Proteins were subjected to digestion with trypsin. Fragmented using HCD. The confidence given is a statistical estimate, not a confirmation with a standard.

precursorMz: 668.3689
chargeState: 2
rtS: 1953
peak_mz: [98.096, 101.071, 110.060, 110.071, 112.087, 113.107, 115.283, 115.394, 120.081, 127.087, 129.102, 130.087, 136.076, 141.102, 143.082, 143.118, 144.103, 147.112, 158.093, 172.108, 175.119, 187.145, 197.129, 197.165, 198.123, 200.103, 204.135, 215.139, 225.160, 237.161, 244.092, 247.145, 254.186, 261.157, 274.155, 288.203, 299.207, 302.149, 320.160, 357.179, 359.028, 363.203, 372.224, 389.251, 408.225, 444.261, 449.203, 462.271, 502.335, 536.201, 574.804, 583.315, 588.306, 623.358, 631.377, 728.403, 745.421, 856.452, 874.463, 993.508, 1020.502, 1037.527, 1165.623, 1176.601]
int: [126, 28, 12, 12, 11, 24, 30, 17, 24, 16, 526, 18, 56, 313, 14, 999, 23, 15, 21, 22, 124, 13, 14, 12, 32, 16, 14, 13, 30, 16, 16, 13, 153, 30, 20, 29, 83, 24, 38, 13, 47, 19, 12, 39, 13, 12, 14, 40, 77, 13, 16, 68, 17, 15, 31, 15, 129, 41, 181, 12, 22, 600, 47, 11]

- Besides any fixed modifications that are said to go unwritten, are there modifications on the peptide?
  Yes, this peptide has carbamidomethylation on the N-terminus.

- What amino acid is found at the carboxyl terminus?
  R, arginine.

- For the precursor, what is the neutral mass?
  First m/z − 1.00728, then × 2: 1334.723 Da.

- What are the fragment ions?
  175.119: y1
288.203: y2
389.251: y3
502.335: y4
631.377: y5
745.421: y6
874.463: y7
1037.527: y8
1165.623: y9
583.315: y9++
299.207: b2
462.271: b3
158.093: y1-NH3
372.224: y3-NH3
856.452: y7-H2O
1020.502: y8-NH3
574.804: y9-NH3++
444.261: b3-H2O
143.118: a1
187.145: internal LT-CO
197.129: internal LT-H2O
215.139: internal LT
244.092: internal EN
357.179: internal NEL
536.201: internal YENE
112.087: imm. R-NH3
136.076: imm. Y

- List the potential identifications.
  [+57.0215]-LKYENELTLR [0.90]